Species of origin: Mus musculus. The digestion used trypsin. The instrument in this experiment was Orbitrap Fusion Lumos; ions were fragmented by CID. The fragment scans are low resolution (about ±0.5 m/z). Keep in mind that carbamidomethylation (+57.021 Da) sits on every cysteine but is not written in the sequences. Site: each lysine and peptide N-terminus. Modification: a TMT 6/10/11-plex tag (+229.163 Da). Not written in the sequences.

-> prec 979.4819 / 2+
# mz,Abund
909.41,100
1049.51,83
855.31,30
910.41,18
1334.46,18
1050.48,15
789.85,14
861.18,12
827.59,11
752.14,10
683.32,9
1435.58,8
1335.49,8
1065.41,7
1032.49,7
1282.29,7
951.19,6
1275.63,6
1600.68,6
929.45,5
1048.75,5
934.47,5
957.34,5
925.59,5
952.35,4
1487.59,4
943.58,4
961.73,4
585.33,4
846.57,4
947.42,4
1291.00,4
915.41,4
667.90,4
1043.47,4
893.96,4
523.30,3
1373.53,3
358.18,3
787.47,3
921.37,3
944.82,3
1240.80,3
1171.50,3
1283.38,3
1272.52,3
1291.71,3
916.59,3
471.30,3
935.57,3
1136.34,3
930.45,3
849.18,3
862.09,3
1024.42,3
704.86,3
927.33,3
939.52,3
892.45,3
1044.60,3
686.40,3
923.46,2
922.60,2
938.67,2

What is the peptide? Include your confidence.
1) QLNTTFDPECPGPPR, very strong, 99%

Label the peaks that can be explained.
358.18 = b1 | 471.30 = b2 | 523.30 = y5 | 585.33 = b3 | 683.32 = y6 | 686.40 = b4 | 787.47 = b5 | 892.45 = y8-NH3 | 909.41 = y8 | 910.41 = y8 isotope | 934.47 = b6 | 935.57 = b6 isotope | 1024.42 = y9 | 1032.49 = b7-NH3 | 1049.51 = b7 | 1050.48 = b7 isotope | 1171.50 = y10 | 1272.52 = y11 | 1275.63 = b9 | 1373.53 = y12 | 1435.58 = b10 | 1487.59 = y13 | 1600.68 = y14